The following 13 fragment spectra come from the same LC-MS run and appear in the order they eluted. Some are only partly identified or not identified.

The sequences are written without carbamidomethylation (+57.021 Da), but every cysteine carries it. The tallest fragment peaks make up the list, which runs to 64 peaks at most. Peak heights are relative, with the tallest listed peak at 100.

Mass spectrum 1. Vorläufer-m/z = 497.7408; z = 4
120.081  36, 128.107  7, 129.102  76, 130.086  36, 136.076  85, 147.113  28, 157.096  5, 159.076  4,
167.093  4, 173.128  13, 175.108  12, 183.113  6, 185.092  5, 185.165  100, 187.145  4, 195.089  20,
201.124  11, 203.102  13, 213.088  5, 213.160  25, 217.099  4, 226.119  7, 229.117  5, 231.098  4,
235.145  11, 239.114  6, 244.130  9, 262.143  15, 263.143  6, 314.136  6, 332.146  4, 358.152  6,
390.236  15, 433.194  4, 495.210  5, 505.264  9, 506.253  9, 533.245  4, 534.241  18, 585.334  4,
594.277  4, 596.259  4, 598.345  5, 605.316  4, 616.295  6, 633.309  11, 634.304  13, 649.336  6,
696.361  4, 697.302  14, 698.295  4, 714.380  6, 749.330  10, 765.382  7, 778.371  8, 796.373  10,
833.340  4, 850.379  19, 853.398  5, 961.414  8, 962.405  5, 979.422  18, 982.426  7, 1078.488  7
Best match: IVTTHGHYVETDEDKDK picked at isotope +1 (high)
Theoretical neutral mass: 1985.9330 Da | Bonds covered: 10 of 16 | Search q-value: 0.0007
Annotated peaks:
ion	m/z
y1	147.113
y2	262.143
y3	390.236
y4	505.264
y5	634.304
y6	749.330
y7	850.379
y8	979.422
y9	1078.488
b2	213.160
b14+++	533.245
y1-H2O	129.102
y1-NH3	130.086
y2-H2O	244.130
y5-H2O	616.295
y8-H2O	961.414
y8-NH3	962.405
a2	185.165
internal HG-CO	167.093
internal VT-CO	173.128
internal TT-CO	175.108
internal VT-H2O	183.113
internal TT-H2O	185.092
internal HG	195.089
internal VT	201.124
internal TT	203.102
internal ET-H2O	213.088
internal VE	229.117
internal ET	231.098
internal TH	239.114
internal HGH	332.146
internal GHY	358.152
internal THGH	433.194
internal HGHY	495.210
imm Y	136.076

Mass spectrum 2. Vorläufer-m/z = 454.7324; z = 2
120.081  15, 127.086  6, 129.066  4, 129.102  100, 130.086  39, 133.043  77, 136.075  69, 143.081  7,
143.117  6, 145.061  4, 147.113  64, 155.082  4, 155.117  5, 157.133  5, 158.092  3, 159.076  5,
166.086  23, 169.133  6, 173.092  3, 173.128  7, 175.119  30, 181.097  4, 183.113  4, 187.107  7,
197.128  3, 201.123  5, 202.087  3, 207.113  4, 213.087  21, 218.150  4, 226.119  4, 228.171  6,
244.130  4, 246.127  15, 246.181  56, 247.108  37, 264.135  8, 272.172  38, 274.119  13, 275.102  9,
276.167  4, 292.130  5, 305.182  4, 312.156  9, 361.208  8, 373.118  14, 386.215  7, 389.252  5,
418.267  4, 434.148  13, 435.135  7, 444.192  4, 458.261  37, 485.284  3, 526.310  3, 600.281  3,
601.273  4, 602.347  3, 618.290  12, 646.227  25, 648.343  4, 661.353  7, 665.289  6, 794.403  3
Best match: VM(ox)AGDLGTK picked at isotope +1 (fairly high)
Theoretical neutral mass: 906.4481 Da | Bonds covered: 4 of 8 | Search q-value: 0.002
Annotated peaks:
ion	m/z
y1	147.113
y3	305.182
y4	418.267
y7	661.353
b2	247.108
y1-H2O	129.102
y1-NH3	130.086
y4-NH3++	201.123
b2-CH4SO	183.113

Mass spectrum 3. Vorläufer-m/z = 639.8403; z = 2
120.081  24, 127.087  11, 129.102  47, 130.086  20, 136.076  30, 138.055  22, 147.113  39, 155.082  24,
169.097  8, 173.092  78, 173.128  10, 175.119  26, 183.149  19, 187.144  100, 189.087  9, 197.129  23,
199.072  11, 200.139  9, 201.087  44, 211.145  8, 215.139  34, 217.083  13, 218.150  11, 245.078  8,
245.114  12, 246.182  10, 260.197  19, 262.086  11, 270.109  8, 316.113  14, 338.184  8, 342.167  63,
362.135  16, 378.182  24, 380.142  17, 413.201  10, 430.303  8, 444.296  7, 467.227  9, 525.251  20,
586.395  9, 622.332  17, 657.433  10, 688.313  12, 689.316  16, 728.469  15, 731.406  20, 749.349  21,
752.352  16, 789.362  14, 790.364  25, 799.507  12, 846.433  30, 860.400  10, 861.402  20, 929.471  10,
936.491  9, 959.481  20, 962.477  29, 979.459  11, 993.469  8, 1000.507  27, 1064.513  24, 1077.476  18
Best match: M(ox)NNTAAAGVALVK picked at isotope +3 (medium); M(ox)NN(deam)TAAAGVALVK picked at isotope +2 (very low); M(ox)N(deam)NTAAAGVALVK picked at isotope +2 (very low)
The 1 Da shift has two readings: isotope or deamidation.
Annotated peaks (best match):
ion	m/z
y1	147.113
y2	246.182
y4	430.303
y6	586.395
y7	657.433
y8	728.469
y9	799.507
b2	262.086
y1-H2O	129.102
y1-NH3	130.086

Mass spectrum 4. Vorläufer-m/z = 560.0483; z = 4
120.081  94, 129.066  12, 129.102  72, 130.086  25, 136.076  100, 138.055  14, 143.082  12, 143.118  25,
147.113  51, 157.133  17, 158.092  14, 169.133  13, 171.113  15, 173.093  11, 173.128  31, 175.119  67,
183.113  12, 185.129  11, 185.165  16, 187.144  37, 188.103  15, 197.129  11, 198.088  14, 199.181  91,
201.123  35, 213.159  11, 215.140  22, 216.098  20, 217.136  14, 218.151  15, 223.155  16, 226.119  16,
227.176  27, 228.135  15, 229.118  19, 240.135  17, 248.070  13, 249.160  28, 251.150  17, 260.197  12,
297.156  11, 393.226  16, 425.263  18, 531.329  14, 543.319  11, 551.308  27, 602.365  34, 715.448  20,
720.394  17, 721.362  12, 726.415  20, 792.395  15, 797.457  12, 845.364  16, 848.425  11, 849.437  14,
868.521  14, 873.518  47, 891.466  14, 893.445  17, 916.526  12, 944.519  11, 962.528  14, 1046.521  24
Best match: unknown

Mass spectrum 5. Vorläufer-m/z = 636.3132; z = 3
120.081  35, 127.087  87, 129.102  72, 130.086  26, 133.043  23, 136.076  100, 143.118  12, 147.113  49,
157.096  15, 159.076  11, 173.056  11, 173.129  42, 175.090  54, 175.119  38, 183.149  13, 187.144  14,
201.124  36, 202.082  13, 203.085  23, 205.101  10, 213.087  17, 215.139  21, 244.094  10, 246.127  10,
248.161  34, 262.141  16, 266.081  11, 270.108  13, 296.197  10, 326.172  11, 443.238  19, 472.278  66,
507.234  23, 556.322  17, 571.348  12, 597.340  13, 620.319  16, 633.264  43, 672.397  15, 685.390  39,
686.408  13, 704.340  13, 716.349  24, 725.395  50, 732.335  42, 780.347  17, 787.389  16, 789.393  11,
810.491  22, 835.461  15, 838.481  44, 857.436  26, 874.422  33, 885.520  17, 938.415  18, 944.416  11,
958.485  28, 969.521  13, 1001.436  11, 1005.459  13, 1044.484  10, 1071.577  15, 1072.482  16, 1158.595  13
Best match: VTRPE(me)QLMSACINAM(ox)R (low); VTR(me)PEQLMSACINAM(ox)R (very low)
The peaks do not settle the modification site.
Annotated peaks (best match):
ion	m/z
y1	175.119
y4	507.234
y5	620.319
y6	780.347
y8	938.415
b2	201.124
b5	597.340
b6	725.395
b7	838.481
b8	969.521
y4-CH4SO	443.238
y5-CH4SO	556.322
y6-CH4SO	716.349
y7-CH4SO	787.389
y8-CH4SO	874.422
y9-CH4SO	1005.459
a2	173.129
imm C(cam)	133.043

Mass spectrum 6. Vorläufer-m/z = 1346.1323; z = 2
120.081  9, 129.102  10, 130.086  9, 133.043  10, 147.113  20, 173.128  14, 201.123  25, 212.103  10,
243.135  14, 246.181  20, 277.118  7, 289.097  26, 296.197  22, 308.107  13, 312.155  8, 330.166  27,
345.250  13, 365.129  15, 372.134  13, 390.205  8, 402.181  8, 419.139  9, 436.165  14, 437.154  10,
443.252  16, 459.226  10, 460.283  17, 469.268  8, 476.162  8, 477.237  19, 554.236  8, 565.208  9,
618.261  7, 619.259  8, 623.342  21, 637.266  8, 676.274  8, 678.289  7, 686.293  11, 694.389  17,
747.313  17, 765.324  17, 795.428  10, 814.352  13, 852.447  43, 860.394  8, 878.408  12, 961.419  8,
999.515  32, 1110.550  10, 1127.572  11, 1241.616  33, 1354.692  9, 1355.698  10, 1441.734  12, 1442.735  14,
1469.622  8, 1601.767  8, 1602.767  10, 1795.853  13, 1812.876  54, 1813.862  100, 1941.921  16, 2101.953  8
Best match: ISLEFCGAPNCSINQFGTAYDVVK picked at isotope +1 (medium); ISLEFCGAPN(deam)CSINQFGTAYDVVK (very low)
The 1 Da shift has two readings: isotope or deamidation.
Annotated peaks (best match):
ion	m/z
y1	147.113
y2	246.181
y3	345.250
y5	623.342
y7	795.428
y8	852.447
y9	999.515
y10	1127.572
y11	1241.616
y12	1354.692
y13	1441.734
y14	1601.767
b2	201.123
b4	443.252
b8	878.408
y1-H2O	129.102
y1-NH3	130.086
y10-NH3	1110.550
b3-H2O	296.197
b8-H2O	860.394
a2	173.128
internal PN	212.103
internal LE	243.135
internal EF	277.118
internal CGA	289.097
internal FC	308.107
internal SLE-H2O	312.155
internal SLE	330.166
internal FCG	365.129
internal PNC	372.134
internal LEF	390.205
internal FCGA	436.165
internal SLEF	477.237
internal PNCSIN	686.293
imm F	120.081
imm C(cam)	133.043
y12 M+1	1355.698
y13 M+1	1442.735
y14 M+1	1602.767

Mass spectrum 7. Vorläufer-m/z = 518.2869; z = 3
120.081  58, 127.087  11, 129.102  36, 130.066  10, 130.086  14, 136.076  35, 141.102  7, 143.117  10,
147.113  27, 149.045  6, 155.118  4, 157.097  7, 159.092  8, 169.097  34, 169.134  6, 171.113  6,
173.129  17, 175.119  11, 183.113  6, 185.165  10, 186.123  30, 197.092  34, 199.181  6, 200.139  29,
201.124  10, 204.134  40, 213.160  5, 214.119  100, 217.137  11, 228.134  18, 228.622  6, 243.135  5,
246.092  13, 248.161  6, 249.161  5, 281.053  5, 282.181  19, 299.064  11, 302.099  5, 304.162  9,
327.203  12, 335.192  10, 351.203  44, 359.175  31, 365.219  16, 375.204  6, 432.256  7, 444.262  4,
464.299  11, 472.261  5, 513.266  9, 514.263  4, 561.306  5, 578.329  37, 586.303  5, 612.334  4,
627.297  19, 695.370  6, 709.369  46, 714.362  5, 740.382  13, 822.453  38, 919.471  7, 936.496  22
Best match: SPGSALVTVIYESTK picked at isotope +1 (fairly high)
Theoretical neutral mass: 1550.8192 Da | Bonds covered: 7 of 14 | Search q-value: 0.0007 | Species: Gallus gallus
Annotated peaks:
ion	m/z
y1	147.113
y2	248.161
y3	335.192
y5	627.297
y6	740.382
b6	513.266
b7	612.334
y1-H2O	129.102
y1-NH3	130.086
y3-H2O++	159.092
b8-H2O	695.370
a2	157.097
a3	214.119
imm Y	136.076

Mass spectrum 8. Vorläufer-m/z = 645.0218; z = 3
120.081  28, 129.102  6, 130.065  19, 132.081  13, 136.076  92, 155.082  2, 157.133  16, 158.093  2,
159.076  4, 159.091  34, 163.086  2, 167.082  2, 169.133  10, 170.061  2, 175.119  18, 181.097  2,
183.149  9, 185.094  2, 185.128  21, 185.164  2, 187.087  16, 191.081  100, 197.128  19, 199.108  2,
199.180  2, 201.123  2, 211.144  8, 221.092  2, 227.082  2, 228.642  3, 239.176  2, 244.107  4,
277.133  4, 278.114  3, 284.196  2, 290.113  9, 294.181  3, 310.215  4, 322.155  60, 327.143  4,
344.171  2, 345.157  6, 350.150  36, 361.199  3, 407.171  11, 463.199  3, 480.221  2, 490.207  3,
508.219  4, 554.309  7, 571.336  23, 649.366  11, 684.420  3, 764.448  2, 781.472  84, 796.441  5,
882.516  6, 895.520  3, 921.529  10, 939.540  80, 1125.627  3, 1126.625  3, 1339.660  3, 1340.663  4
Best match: ALVPVIPSETEFPYTIR picked at isotope +1 (low)
Annotated peaks:
ion	m/z
y1	175.119
y5	649.366
y6	796.441
y11	1339.660
b2	185.128
b3	284.196
y1-NH3	158.093
a2	157.133
internal LVP	310.215
imm F	120.081
imm Y	136.076
y11 M+1	1340.663

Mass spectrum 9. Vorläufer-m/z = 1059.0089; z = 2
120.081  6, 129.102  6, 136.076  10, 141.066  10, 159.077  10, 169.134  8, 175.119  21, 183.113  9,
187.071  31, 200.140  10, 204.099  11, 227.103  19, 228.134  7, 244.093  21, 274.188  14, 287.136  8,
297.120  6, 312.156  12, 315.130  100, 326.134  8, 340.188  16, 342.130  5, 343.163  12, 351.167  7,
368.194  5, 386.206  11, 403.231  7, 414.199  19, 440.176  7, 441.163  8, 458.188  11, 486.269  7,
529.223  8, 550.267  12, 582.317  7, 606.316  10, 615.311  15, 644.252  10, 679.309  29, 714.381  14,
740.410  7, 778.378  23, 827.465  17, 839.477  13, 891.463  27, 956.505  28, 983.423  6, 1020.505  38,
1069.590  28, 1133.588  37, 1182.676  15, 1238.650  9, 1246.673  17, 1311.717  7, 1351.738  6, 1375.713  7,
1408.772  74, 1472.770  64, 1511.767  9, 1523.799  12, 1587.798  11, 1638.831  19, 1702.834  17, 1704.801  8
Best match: ADQVDDPELLELVEM(ox)EVR picked at isotope +1 (high)
Theoretical neutral mass: 2115.0042 Da | Bonds covered: 16 of 17 | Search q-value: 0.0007
Annotated peaks:
ion	m/z
y1	175.119
y2	274.188
y3	403.231
y4	550.267
y5	679.309
y6	778.378
y7	891.463
y8	1020.505
y9	1133.588
y10	1246.673
y11	1375.713
y12	1472.770
y13	1587.798
y14	1702.834
b2	187.071
b3	315.130
b4	414.199
b5	529.223
b6	644.252
y3-NH3	386.206
y4-CH4SO	486.269
y5-CH4SO	615.311
y6-CH4SO	714.381
y7-CH4SO	827.465
y8-CH4SO	956.505
y9-CH4SO	1069.590
y10-CH4SO	1182.676
y11-CH4SO	1311.717
y12-CH4SO	1408.772
y13-CH4SO	1523.799
y14-CH4SO	1638.831
b3-H2O	297.120
a2	159.077
a3	287.136
internal QV-CO	200.140
internal PE	227.103
internal QV	228.134
internal DQ	244.093
internal PEL	340.188
internal DPE	342.130
internal DQV	343.163
internal DQVD	458.188
internal PELLE	582.317

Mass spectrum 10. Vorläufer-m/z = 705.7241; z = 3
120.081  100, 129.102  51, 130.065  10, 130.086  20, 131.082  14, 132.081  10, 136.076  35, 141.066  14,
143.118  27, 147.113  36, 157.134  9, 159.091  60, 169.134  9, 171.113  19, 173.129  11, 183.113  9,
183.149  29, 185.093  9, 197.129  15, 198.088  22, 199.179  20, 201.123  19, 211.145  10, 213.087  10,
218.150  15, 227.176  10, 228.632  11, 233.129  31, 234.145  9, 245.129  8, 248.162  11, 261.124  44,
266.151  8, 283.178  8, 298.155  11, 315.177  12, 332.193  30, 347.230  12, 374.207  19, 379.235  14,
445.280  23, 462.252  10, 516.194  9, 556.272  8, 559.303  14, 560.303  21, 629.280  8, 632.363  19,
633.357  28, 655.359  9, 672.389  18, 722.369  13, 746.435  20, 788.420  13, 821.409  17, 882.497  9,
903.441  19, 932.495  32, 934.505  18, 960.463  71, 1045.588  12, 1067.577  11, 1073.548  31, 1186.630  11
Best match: LGANEAPPAIISSFLGTQLSK picked at isotope +1 (high)
Theoretical neutral mass: 2113.1419 Da | Bonds covered: 10 of 20 | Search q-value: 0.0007
Annotated peaks:
ion	m/z
y1	147.113
y2	234.145
y3	347.230
y6	633.357
y7	746.435
y10	1067.577
b2	171.113
b6	556.272
b9	821.409
b10	934.505
y1-H2O	129.102
y1-NH3	130.086
y5-NH3	559.303
a2	143.118
internal APP	266.151
internal PPAI	379.235
imm F	120.081
y5-NH3 M+1	560.303

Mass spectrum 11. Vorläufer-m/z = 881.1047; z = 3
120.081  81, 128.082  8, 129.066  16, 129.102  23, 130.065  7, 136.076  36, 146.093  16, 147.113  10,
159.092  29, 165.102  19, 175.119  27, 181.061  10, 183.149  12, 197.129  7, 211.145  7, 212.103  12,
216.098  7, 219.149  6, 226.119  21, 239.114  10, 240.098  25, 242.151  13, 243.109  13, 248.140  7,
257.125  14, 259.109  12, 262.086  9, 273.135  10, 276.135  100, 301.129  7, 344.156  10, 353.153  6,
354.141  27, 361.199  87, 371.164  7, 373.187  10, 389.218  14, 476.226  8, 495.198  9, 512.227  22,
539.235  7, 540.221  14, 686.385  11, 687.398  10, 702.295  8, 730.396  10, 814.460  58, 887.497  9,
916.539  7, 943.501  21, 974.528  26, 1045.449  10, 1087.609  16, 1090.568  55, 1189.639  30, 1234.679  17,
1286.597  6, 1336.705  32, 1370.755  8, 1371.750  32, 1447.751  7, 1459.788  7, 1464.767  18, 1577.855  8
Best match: QQNWYTNQLQFVFEPLKDWR picked at isotope +1 (high)
Theoretical neutral mass: 2639.2921 Da | Bonds covered: 12 of 19 | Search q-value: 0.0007
Annotated peaks:
ion	m/z
y1	175.119
y2	361.199
y3	476.226
y6	814.460
y7	943.501
y8	1090.568
y9	1189.639
y10	1336.705
y11	1464.767
y12	1577.855
b2	257.125
b3	371.164
y11-NH3	1447.751
b2-H2O	239.114
b2-NH3	240.098
b3-NH3	354.141
b4-H2O	539.235
b4-NH3	540.221
b5-H2O	702.295
b8-H2O	1045.449
b10-H2O	1286.597
internal PL-CO	183.149
internal PL	211.145
internal TN	216.098
internal QL	242.151
internal QN	243.109
internal QF-CO	248.140
internal NW-CO	273.135
internal QF	276.135
internal NW	301.129
internal TNQ	344.156
internal LQF	389.218
imm F	120.081
imm Y	136.076
imm W	159.092

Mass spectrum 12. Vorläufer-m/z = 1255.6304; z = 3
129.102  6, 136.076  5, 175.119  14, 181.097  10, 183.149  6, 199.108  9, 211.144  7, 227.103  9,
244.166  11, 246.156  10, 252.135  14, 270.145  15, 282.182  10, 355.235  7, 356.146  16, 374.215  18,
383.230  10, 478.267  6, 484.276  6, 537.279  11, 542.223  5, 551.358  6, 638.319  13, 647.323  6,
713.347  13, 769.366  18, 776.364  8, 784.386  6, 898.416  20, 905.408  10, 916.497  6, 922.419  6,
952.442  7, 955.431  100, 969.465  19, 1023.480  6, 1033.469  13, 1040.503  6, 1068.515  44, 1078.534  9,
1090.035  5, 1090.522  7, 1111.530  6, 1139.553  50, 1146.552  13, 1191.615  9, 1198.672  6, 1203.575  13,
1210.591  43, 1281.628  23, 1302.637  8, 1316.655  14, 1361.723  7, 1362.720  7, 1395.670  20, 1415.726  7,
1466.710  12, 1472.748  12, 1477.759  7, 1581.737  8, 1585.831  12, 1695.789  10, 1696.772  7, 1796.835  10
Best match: GVIPLASMFEEQLGIPTALTNDANAAAIGEMTYGAAR picked at isotope +1 (high)
Theoretical neutral mass: 3762.8597 Da | Bonds covered: 22 of 36 | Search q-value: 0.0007
Annotated peaks:
ion	m/z
y1	175.119
y2	246.156
y4	374.215
y5	537.279
y7	769.366
y8	898.416
y9	955.431
y10	1068.515
y11	1139.553
y12	1210.591
y13	1281.628
y14	1395.670
y15	1466.710
y16	1581.737
y17	1695.789
y18	1796.835
y22++	1090.035
b6	551.358
b9	916.497
b12	1302.637
b13	1415.726
b14	1472.748
b15	1585.831
a2	129.102
internal PT-H2O	181.097
internal IP-CO	183.149
internal PT	199.108
internal IP	211.144
internal PTA-H2O	252.135
internal PTA	270.145
internal PLA	282.182
internal IPTA	383.230
internal PTALT	484.276
internal PLASMF	647.323
imm Y	136.076

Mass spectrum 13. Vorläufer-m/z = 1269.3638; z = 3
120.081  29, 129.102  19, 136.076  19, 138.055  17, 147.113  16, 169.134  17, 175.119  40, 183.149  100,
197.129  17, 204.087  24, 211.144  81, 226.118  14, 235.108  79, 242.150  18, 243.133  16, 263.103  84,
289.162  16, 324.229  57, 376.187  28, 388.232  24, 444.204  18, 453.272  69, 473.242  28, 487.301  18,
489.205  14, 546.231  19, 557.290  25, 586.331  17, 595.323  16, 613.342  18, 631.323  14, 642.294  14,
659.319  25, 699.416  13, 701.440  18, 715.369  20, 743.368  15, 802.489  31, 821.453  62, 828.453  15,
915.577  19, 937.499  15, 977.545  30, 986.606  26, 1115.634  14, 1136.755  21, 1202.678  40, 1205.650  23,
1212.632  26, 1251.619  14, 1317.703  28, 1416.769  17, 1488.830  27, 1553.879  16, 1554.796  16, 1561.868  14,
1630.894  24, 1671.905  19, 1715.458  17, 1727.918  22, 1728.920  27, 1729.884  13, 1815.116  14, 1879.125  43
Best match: DFLPILEPAVQTGRPLLVIAEDVDSEALTTLVVNR picked at isotope +2 (fairly high)
Theoretical neutral mass: 3803.0721 Da | Bonds covered: 18 of 34 | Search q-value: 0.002
Annotated peaks:
ion	m/z
y1	175.119
y2	289.162
y3	388.232
y4	487.301
y6	701.440
y7	802.489
y8	915.577
y9	986.606
y10	1115.634
y11	1202.678
y12	1317.703
y13	1416.769
y28++	1488.830
b2	263.103
b3	376.187
b4	473.242
b5	586.331
b6	699.416
b7	828.453
b11-H2O	1205.650
a2	235.108
internal LPI	324.229
internal PILE	453.272
imm F	120.081

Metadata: The peptides result from digestion with trypsin. Fragmentation was carried out by HCD, with Q Exactive HF as the instrument.